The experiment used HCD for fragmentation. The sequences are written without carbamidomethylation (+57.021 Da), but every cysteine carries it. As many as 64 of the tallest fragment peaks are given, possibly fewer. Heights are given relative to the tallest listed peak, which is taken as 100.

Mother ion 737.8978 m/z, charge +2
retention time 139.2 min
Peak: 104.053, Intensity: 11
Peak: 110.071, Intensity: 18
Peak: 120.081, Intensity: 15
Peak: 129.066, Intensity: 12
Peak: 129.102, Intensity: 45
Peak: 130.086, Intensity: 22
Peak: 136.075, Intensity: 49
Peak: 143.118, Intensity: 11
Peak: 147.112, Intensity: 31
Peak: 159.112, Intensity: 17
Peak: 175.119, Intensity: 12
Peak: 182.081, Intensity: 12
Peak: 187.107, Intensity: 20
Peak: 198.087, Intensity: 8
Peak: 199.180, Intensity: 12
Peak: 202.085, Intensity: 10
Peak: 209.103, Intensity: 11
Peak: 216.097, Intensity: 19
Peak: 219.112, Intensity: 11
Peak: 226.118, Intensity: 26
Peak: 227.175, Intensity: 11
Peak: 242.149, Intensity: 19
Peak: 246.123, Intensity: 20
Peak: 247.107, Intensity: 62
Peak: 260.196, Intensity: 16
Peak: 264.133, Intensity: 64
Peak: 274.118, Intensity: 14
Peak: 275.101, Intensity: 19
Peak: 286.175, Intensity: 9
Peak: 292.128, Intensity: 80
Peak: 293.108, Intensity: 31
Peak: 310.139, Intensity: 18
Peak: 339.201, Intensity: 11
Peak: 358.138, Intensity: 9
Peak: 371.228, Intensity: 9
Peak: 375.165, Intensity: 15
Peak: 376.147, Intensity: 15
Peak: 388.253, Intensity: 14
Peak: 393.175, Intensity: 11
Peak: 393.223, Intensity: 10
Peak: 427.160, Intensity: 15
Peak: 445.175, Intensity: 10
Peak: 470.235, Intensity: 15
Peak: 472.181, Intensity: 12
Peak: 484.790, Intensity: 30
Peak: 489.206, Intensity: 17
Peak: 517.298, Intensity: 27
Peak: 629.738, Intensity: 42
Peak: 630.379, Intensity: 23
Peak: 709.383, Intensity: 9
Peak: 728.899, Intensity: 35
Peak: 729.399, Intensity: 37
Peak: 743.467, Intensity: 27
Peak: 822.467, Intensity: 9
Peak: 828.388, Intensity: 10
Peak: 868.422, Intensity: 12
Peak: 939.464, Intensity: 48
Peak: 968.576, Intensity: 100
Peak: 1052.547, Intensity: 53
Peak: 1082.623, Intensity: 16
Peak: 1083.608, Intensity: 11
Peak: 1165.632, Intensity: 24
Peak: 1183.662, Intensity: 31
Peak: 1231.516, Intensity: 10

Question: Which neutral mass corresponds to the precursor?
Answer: 1473.781 Da, from (m/z − 1.00728) × 2.

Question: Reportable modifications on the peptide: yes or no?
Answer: Modifications to report: none.

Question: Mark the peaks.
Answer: 147.112 (y(1)+); 260.196 (y(2)+); 388.253 (y(3)+); 517.298 (y(4)+); 630.379 (y(5)+); 743.467 (y(6)+); 968.576 (y(8)+); 484.790 (y(8)++); 1082.623 (y(9)+); 1183.662 (y(10)+); 292.128 (b(2)+); 393.175 (b(3)+); 129.102 (y(1)-H2O+); 130.086 (y(1)-NH3+); 371.228 (y(3)-NH3+); 274.118 (b(2)-H2O+); 275.101 (b(2)-NH3+); 375.165 (b(3)-H2O+); 376.147 (b(3)-NH3+); 489.206 (b(4)-H2O+); 828.388 (b(7)-NH3+); 264.133 (a(2)+); 728.899 (p-H2O++); 198.087 (internal-TN-H2O); 199.180 (internal-LL-CO); 216.097 (internal-TN); 226.118 (internal-PQ); 227.175 (internal-LL); 242.149 (internal-QL); 339.201 (internal-PQL); 709.383 (internal-PQLLEQ); 136.075 (immonium Y); 729.399 (p-H2O++ M+1)

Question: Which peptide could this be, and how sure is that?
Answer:
- QYTNPQLLEQLK: 99%

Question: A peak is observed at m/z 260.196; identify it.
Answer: That peak, m/z 260.196, is y(2)+: the last 2 residues (LK), charge 1+.

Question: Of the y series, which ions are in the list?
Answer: y1, y2, y3, y4, y5, y6, y8, y9 and y10.

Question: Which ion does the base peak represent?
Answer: The peak at m/z 968.576 comes from y(8)+, that is, the last 8 residues (PQLLEQLK), charge 1+.